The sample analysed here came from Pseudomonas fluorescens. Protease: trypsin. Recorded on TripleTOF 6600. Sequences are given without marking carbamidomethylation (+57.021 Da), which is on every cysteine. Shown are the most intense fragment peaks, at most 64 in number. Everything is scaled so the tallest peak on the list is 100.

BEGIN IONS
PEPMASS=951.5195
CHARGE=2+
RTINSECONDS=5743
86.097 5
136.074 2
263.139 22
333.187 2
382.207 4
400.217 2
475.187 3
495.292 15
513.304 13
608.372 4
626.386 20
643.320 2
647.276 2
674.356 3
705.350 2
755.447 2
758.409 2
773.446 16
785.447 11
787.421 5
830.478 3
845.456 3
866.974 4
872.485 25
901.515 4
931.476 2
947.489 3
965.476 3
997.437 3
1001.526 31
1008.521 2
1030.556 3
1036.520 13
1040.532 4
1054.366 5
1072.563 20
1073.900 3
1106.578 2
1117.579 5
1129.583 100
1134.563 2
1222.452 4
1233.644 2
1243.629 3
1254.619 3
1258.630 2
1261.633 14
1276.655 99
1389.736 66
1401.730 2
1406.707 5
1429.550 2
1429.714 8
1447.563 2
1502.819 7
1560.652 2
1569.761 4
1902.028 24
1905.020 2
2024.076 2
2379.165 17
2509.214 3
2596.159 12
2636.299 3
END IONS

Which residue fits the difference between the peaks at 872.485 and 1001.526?
The difference is 129.041, which corresponds to glutamate (E), residue mass 129.043.

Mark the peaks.
333.19 -> y3 +ASR; 785.45 -> y7; 872.49 -> y8 +S; 1001.53 -> y9 +E; 1072.56 -> y10 +A; 1129.58 -> y11 +G; 1276.66 -> y12 +F; 1389.74 -> y13 +L; 1502.82 -> y14 +L; 400.22 -> b4; 513.30 -> b5 +L; 626.39 -> b6 +L; 830.48 -> b8 +FG; 901.52 -> b9 +A; 1030.56 -> b10 +E; 1117.58 -> b11 +S; 382.21 -> b4-H2O; 495.29 -> b5-H2O; 608.37 -> b6-H2O; 755.45 -> b7-H2O; 1902.03 -> precursor; 86.10 -> imm L/I

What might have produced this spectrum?
1) AVQTLLFGAESPLLEASR | 0.99